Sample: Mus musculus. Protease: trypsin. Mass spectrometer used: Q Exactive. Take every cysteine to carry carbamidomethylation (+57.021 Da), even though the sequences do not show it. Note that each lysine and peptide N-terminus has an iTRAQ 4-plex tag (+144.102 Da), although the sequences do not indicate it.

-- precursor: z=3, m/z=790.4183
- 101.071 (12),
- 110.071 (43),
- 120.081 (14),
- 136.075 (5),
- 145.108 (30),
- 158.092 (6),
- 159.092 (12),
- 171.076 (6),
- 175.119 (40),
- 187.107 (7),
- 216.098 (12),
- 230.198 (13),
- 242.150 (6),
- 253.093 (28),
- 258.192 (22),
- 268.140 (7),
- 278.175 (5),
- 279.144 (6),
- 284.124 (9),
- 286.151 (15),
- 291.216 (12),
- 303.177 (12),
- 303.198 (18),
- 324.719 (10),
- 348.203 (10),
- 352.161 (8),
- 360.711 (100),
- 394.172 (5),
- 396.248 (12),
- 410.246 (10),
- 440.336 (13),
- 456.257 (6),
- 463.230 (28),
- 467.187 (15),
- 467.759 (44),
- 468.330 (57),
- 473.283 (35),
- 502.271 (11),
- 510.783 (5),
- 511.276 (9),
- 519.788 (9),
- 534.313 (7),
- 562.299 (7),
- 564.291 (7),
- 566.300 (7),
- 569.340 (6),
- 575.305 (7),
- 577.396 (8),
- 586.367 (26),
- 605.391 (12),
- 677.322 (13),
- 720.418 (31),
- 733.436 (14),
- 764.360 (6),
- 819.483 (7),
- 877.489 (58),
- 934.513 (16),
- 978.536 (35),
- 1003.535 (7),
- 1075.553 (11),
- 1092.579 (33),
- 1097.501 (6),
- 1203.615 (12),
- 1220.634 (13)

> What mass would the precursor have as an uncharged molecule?
The calculation (m/z − 1.00728) × 3 returns 2368.233 Da.

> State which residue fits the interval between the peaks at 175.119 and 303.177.
Spacing 128.058 -> glutamine (Q), residue mass 128.059.

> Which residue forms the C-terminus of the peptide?
Arginine (R).

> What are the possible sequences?
LPIHDVDSQQNTSGFLGLQR (near certain)

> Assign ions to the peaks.
101.071 -> imm Q; 110.071 -> imm H; 120.081 -> imm F; 145.108 -> tag ion; 158.092 -> y1-NH3; 175.119 -> y1; 216.098 -> internal SQ; 230.198 -> a1; 242.150 -> internal LQ; 253.093 -> internal HD; 258.192 -> b1; 286.151 -> y2-NH3; 303.177 -> y2; 303.198 -> b4(2+); 348.203 -> internal PIH; 352.161 -> internal HDV; 360.711 -> b5(2+); 410.246 -> b6(2+); 440.336 -> a3; 456.257 -> y4-NH3; 463.230 -> internal PIHD; 467.187 -> internal HDVD; 467.759 -> b7(2+); 468.330 -> b3; 473.283 -> y4; 502.271 -> b8-H2O(2+); 511.276 -> b8(2+); 562.299 -> internal PIHDV; 566.300 -> b9-H2O(2+); 569.340 -> y5-NH3; 575.305 -> b9(2+); 577.396 -> a4; 586.367 -> y5; 605.391 -> b4; 677.322 -> internal PIHDVD; 720.418 -> b5; 733.436 -> y6; 819.483 -> b6; 877.489 -> y8; 934.513 -> b7; 978.536 -> y9; 1003.535 -> b8-H2O; 1075.553 -> y10-NH3; 1092.579 -> y10; 1203.615 -> y11-NH3; 1220.634 -> y11